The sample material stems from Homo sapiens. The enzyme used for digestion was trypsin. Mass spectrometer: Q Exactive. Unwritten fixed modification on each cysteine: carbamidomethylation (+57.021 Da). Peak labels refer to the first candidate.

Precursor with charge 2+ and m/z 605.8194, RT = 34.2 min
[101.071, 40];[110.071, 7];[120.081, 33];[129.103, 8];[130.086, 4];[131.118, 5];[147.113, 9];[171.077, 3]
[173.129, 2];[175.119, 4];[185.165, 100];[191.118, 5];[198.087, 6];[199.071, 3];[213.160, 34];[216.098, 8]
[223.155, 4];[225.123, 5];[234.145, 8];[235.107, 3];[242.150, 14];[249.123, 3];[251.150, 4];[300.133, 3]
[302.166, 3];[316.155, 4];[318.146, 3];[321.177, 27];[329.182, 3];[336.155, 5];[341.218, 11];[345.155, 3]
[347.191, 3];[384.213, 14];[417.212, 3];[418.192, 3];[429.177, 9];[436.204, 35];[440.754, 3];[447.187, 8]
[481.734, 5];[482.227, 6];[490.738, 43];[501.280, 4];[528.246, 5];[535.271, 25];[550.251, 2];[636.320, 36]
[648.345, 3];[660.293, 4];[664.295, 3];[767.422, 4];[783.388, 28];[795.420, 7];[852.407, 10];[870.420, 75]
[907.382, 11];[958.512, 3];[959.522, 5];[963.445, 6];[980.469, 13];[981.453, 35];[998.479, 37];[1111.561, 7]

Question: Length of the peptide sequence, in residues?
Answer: The peptide is 11 residues long.

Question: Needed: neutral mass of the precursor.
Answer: Using (m/z − 1.00728) × 2, the mass is 1209.624 Da.

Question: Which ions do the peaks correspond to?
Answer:
y1 +K	147.113
y2 +S	234.145
y3 +S	321.177
y4 +D	436.204
y5 +V	535.271
y6 +T	636.320
y7 +F	783.388
y8 +S	870.420
y9 +Q	998.479
y10 +L	1111.561
b2 +VL	213.160
b3 +Q	341.218
y1-H2O	129.103
y1-NH3	130.086
y4-H2O	418.192
y8-H2O	852.407
y9-H2O	980.469
y9-NH3	981.453
y9-H2O^2+	490.738
a2	185.165
internal QS-H2O	198.087
internal QS	216.098
internal SF	235.107
internal LQ	242.150
internal FT	249.123
internal SFT-H2O	318.146
internal LQS	329.182
internal SFT	336.155
imm. Q	101.071
imm. F	120.081

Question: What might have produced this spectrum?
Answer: VLQSFTVDSSK, probability 0.99

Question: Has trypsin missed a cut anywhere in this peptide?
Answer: Missed cleavages: none.